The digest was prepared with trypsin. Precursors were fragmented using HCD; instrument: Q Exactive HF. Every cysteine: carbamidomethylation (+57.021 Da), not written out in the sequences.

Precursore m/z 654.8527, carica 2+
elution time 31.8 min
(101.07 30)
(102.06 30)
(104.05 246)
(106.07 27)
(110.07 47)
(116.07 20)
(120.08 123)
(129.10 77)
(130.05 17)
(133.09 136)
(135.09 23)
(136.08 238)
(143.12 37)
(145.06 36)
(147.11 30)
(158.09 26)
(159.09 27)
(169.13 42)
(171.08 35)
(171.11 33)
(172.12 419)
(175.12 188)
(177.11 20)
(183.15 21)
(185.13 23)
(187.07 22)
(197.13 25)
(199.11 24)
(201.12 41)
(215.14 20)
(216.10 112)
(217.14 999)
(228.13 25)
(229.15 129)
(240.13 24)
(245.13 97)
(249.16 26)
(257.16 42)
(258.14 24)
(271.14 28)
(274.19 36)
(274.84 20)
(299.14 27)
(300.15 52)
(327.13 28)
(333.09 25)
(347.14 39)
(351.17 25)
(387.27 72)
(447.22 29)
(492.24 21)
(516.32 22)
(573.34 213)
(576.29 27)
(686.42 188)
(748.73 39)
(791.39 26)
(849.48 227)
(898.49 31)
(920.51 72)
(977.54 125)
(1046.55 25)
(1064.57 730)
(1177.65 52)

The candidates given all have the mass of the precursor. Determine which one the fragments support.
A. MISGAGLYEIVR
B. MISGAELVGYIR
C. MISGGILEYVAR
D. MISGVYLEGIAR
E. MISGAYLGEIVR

Selected: E, MISGAYLGEIVR. Tally of matched b and y ions: 10 for A, 7 for B, 6 for C, 6 for D and 12 for E.

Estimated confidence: firm
Ion assignments: 102.06 = imm. E, 104.05 = imm. M, 136.08 = imm. Y, 143.12 = internal LG-CO, 145.06 = internal SG, 158.09 = y1-NH3, 171.11 = internal LG, 175.12 = y1, 187.07 = internal GE, 201.12 = internal IS, 216.10 = internal SGA, 217.14 = a2, 240.13 = internal ISG-H2O, 245.13 = b2, 257.16 = y2-NH3, 258.14 = internal ISG, 274.19 = y2, 300.15 = internal LGE, 387.27 = y3, 516.32 = y4, 573.34 = y5, 686.42 = y6, 849.48 = y7, 920.51 = y8, 977.54 = y9, 1046.55 = y10-H2O, 1064.57 = y10, 1177.65 = y11